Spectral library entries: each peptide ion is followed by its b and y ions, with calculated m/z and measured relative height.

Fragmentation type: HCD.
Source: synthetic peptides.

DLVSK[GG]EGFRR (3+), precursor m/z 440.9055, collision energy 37
175.12 25 y1
229.12 22 b2
268.16 8 y4^2
331.22 1 y2
332.68 3 y5^2
453.75 12 y6^2
497.26 91 y7^2
535.31 7 y4
546.80 100 y8^2
603.34 2 y9^2
664.35 4 y5
993.52 1 y7

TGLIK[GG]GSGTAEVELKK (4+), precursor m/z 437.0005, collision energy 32
147.11 53 y1
159.08 71 b2
194.65 4 y3^2
272.16 99 b3
275.21 54 y2
308.71 26 y5^2
373.23 10 y6^2
385.24 14 b4
388.29 57 y3
408.74 32 y7^2
414.73 3 b8^2
454.25 7 y12^3
487.78 21 y9^2
491.95 4 y13^3
517.33 94 y4
531.30 15 y10^2
559.81 38 y11^2
614.83 4 b12^2
616.40 100 y5
627.38 7 b5
680.88 16 y12^2
737.42 4 y13^2
745.45 74 y6
771.44 7 b7
816.48 58 y7
917.53 9 y8
974.55 10 y9
1118.61 14 y11

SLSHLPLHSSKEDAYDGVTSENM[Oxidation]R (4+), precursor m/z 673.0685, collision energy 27
175.12 2 y1
201.12 6 b2
288.16 1 b3
322.15 2 y2
326.64 7 y5^2
377.16 39 y6^2
425.21 5 b4
426.70 2 y7^2
436.20 14 y3
443.25 6 b8^2
486.77 2 b9^2
538.30 15 b5
555.95 4 b15^3
565.24 23 y4
594.29 15 b16^3
613.30 30 b17^3
646.32 17 b18^3
652.27 55 y5
680.00 12 b19^3
716.36 4 b13^2
748.44 4 b7
751.88 7 b14^2
753.32 100 y6
830.38 3 y22^3
833.42 10 b15^2
852.39 3 y7
885.49 1 b8
890.93 10 b16^2
902.89 3 y16^2
909.41 8 y8
919.44 49 b17^2
968.97 19 b18^2
1019.50 2 b19^2
1024.44 4 y9

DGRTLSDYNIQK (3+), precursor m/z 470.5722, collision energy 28
147.11 43 y1
173.06 2 b2
215.61 5 b4^2
251.65 3 y4^2
272.15 10 b5^2
275.17 37 y2
315.66 23 b6^2
329.16 13 b3
333.18 16 y5^2
373.18 22 b7^2
388.26 45 y3
390.70 3 y6^2
430.20 42 b4
434.21 5 y7^2
454.71 3 b8^2
502.30 92 y4
511.73 8 b9^2
543.29 68 b5
568.27 3 b10^2
619.33 3 y10^2
630.32 35 b6
647.84 6 y11^2
665.36 60 y5
745.35 100 b7
780.39 44 y6
867.42 30 y7
908.41 13 b8
1022.45 17 b9
1135.54 2 b10

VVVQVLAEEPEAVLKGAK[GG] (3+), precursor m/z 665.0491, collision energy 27
199.14 54 b2
261.16 22 y1
298.21 11 b3
332.19 4 y2
365.23 2 y6^2
389.21 16 y3
400.75 2 y7^2
426.27 30 b4
513.80 100 y9^2
517.31 25 y4
525.34 27 b5
578.32 5 y10^2
630.39 47 y5
638.42 19 b6
642.84 8 y11^2
678.36 17 y12^2
709.46 12 b7
729.46 29 y6
734.90 28 y13^2
784.44 29 y14^2
800.50 35 y7
838.50 15 b8
848.47 16 y15^2
898.00 24 y16^2
929.54 13 y8
967.55 19 b9
1026.59 79 y9
1155.64 10 y10
1284.68 9 y11
1355.72 8 y12
1468.80 3 y13